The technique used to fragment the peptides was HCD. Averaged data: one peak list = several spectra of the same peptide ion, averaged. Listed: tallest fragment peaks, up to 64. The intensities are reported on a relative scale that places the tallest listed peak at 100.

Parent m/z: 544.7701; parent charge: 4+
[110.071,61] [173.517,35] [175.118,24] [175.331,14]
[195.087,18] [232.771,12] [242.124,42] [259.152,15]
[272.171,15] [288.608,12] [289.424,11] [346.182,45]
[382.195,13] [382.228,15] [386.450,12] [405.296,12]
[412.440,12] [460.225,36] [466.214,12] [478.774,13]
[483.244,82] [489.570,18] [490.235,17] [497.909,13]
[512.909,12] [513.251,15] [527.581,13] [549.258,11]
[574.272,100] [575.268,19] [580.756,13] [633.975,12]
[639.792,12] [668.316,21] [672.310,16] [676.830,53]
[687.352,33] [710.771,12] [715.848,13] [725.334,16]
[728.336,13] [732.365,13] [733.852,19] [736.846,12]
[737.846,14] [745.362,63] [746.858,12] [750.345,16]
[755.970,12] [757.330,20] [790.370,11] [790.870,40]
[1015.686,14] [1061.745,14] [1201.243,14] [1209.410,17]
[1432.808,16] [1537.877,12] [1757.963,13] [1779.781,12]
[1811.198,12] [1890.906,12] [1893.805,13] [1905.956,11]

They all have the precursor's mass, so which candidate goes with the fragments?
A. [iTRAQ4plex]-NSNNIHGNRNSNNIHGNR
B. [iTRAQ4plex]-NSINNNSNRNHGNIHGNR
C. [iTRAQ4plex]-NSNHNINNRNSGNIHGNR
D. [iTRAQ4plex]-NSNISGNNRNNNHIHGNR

Best fit: A
Matched ions (b and y): 15 for A, 11 for B, 12 for C and 8 for D.

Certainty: 99%
Fragment assignments:
* 110.071 = immonium H
* 175.118 = y1
* 195.087 = int HG
* 242.124 = y4^2
* 259.152 = b1
* 346.182 = b2
* 460.225 = b3
* 466.214 = y4-NH3
* 483.244 = y4
* 489.570 = b12^3
* 513.251 = y9^2
* 527.581 = b13^3
* 574.272 = b4
* 575.268 = b4 iso1
* 639.792 = y11-NH3^2
* 668.316 = b11-NH3^2
* 676.830 = b11^2
* 687.352 = b5
* 725.334 = b12-NH3^2
* 733.852 = b12^2
* 736.846 = y13-NH3^2
* 745.362 = y13^2
* 790.870 = b13^2